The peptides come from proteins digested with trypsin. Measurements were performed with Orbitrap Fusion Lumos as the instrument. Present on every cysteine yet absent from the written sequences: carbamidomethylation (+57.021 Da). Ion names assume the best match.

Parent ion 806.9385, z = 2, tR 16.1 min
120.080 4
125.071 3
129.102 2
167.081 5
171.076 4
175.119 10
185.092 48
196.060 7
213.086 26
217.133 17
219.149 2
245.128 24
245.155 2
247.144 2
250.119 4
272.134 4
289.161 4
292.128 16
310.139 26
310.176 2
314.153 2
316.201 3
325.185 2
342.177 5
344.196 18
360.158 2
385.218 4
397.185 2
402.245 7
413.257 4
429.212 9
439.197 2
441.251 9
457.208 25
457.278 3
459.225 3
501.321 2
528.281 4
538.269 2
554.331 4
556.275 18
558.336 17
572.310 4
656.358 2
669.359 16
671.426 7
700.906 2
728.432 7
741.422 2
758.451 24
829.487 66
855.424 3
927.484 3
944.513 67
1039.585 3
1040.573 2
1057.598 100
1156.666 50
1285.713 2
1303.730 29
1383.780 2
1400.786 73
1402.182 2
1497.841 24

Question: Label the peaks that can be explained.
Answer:
y1 175.119
y2 289.161
y3 402.245
y5 558.336
y7 758.451
y8 829.487
y9 944.513
y10 1057.598
y11 1156.666
y12 1303.730
y13 1400.786
y14 1497.841
b2 213.086
b3 310.139
b4 457.208
b5 556.275
b6 669.359
b8 855.424
y2-NH3 272.134
y3-NH3 385.218
y7-NH3 741.422
y9-NH3 927.484
y10-H2O 1039.585
y10-NH3 1040.573
y12-H2O 1285.713
b3-H2O 292.128
b4-H2O 439.197
b5-H2O 538.269
a2 185.092
a4 429.212
a5 528.281
PF-CO internal 217.133
FV-CO internal 219.149
PF internal 245.128
FV internal 247.144
PFV internal 344.196
PPFV internal 441.251
PFVL internal 457.278
PPFVL internal 554.331
PFVLD internal 572.310
Imm-F 120.080

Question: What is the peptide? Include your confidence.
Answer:
#1 DPPFVLDASLGVINR: 99%

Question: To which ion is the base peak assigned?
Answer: m/z 1057.598 is due to y10, that is, the last 10 residues (LDASLGVINR), charge 1+.

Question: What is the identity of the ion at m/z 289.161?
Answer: m/z 289.161 is labelled y2, which refers to the last 2 residues (NR), charge 1+.